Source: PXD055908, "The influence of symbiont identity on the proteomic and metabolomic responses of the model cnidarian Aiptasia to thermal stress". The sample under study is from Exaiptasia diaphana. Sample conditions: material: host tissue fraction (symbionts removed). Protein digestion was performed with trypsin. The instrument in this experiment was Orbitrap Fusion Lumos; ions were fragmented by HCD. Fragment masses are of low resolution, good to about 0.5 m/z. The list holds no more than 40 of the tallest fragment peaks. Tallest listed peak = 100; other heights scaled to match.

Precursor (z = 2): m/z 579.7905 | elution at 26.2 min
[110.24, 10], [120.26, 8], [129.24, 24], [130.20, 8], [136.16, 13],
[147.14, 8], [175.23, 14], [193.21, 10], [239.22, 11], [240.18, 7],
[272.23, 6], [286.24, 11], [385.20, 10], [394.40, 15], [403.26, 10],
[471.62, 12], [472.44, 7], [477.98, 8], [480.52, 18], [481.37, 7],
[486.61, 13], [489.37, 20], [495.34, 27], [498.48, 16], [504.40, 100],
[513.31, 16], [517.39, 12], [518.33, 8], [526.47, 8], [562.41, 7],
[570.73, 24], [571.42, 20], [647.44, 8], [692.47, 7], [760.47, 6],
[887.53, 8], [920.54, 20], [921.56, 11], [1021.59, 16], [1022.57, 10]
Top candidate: HTC[Carbamidomethyl]IEFVPR
Confidence: firm
Modifications: carbamidomethylation on C3 | Mass error: +1.1 ppm | Share of listed intensity explained: 24% | Cleavages seen: 5 of 8 | Order taken from the database: C3-I4, E5-V7
What each peak is:
precursor-H2O^2+ 570.73
y7 920.54
y8 1021.59
y1 175.23
b2 239.22
y7 isotope 921.56
y8 isotope 1022.57
b7 887.53
immonium F 120.26
y5 647.44
y2 272.23